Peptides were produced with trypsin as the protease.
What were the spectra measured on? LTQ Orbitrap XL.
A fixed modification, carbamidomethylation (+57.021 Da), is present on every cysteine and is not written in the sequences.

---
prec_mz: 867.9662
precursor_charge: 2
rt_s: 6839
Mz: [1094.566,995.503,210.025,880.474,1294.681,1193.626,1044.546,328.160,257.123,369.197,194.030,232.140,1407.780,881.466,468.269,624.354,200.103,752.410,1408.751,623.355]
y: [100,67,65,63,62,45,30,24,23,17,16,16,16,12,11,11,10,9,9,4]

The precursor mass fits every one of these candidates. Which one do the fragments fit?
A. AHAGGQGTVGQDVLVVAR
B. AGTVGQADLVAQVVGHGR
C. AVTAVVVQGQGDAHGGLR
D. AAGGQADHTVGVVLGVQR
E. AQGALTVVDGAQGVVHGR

E (AQGALTVVDGAQGVVHGR). How many b and y ions does each candidate match? 0 for A, 4 for B, 0 for C, 2 for D and 14 for E.

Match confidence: 0.99
Interpreted peaks: 200.10 = b2, 232.14 = y2, 257.12 = b3, 328.16 = b4, 369.20 = y3, 468.27 = y4, 623.36 = b7-18, 624.35 = y6, 752.41 = y7, 880.47 = y9, 995.50 = y10, 1094.57 = y11, 1193.63 = y12, 1294.68 = y13, 1407.78 = y14